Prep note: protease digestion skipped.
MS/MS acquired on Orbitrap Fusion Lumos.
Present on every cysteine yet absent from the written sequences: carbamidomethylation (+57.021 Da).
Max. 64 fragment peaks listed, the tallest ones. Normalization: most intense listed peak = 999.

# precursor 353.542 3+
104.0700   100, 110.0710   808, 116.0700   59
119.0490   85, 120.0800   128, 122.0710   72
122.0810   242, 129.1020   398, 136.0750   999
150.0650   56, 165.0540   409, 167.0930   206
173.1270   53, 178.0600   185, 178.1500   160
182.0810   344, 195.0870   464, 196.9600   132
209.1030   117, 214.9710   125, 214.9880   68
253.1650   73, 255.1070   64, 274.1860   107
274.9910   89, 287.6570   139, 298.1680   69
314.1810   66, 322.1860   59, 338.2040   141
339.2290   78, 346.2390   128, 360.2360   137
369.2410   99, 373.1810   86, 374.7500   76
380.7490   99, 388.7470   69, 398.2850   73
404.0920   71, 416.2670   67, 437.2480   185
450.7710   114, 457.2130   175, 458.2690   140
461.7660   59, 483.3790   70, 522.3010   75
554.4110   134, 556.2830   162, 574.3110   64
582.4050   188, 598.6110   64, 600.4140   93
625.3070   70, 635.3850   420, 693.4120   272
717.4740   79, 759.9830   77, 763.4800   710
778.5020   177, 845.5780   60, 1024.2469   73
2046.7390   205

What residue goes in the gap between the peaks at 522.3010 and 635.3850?
Observed 113.0840, residue mass 113.0841, matched to leucine or isoleucine (L/I).

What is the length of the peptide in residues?
The peptide has 9 residues.

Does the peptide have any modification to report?
No, none.

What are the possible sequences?
TGHKLRLAY (prob. 99%)

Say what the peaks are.
* 136.0750 = Y immonium
* 110.0710 = H immonium
* 763.4800 = y6
* 635.3850 = y5
* 182.0810 = y1
* 693.4120 = b6
* 338.2040 = b6-H2O^2
* 450.7710 = y7^2
* 522.3010 = y4
* 398.2850 = int(KLR)

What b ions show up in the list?
b6.

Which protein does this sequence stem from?
Nuclear pore complex protein Nup160 (NUP160, Q12769, Homo sapiens), residues 340 to 348.